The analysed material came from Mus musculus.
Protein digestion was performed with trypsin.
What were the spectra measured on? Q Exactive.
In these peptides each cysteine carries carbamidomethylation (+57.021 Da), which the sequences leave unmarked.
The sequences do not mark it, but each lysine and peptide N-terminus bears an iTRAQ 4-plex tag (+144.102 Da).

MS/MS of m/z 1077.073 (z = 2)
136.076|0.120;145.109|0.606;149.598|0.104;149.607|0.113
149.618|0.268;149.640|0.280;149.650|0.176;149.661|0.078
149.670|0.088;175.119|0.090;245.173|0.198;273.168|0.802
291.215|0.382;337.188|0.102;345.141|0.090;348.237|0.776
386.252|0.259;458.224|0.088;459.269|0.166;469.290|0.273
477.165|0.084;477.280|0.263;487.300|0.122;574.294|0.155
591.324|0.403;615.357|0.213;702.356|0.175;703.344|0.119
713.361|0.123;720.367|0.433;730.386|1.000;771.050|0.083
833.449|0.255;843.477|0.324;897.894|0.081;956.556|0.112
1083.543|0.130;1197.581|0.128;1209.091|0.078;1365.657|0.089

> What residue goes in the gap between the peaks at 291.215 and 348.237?
The gap equals 57.022 and corresponds to glycine (G), which has a residue mass of 57.021.

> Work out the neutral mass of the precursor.
Neutral mass: 2152.131 Da; formula: (m/z − 1.00728) × 2.

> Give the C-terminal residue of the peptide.
Lysine (K)

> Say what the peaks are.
{"b5": 730.386, "b1": 273.168, "y2": 348.237, "cleaved tag": 145.109, "y5": 720.367, "y4": 591.324, "y1": 291.215, "b6": 843.477, "b3-H2O": 469.290, "y3": 477.280, "b2": 386.252, "y6": 833.449, "b4": 615.357, "a1": 245.173, "y5-H2O": 702.356, "y3-H2O": 459.269, "y4-NH3": 574.294, "y8": 1083.543, "y9": 1197.581, "b5-NH3": 713.361, "b3": 487.300, "Y immonium": 136.076, "y5-NH3": 703.344, "b7": 956.556, "TQD internal": 345.141, "LTQD internal": 458.224}

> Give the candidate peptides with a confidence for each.
QLTQDLLNSYIENEGK
Probability correct: 99%